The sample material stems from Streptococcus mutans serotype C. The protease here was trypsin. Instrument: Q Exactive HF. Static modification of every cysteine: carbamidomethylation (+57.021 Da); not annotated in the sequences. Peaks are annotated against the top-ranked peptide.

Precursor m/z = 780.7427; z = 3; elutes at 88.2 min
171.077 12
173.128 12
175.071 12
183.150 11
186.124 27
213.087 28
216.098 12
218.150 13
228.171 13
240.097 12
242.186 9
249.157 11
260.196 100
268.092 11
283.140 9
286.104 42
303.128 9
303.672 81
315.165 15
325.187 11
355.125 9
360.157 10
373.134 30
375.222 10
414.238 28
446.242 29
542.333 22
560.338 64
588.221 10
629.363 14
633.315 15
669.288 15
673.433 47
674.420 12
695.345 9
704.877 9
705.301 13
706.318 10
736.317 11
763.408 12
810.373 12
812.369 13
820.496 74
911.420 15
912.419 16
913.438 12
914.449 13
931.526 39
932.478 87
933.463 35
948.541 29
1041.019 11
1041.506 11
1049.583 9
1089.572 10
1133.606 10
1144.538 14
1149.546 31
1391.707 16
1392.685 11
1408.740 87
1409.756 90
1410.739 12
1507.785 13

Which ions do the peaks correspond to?
a2	175.07
int. GK	186.12
int. PD	213.09
int. SQ	216.10
int. VK	228.17
y2-H2O	242.19
y2	260.20
b3-H2O	286.10
int. SSQ	303.13
int. SQV	315.17
int. PDF	360.16
b4-H2O	373.13
y3	375.22
y5-H2O	542.33
y5	560.34
b6-H2O	588.22
y6	673.43
y12(2+)	704.88
b7	705.30
y7	820.50
b9-H2O	914.45
y8-NH3	931.53
b9	932.48
y8	948.54
b19(2+)	1041.02
y9	1049.58
b11	1144.54
y12-NH3	1391.71
b13	1392.69
y12	1408.74
y12+i	1409.76

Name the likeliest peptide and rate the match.
DSTSSQVKVPDFTQFIGKDIK, very strong, 99%

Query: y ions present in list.
y2, y3, y5, y6, y7, y8, y9 and y12.

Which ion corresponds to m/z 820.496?
The m/z 820.496 peak is y7, meaning the last 7 residues (FIGKDIK), charge 1+.

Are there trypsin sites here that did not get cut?
2 missed: after K8 and K18.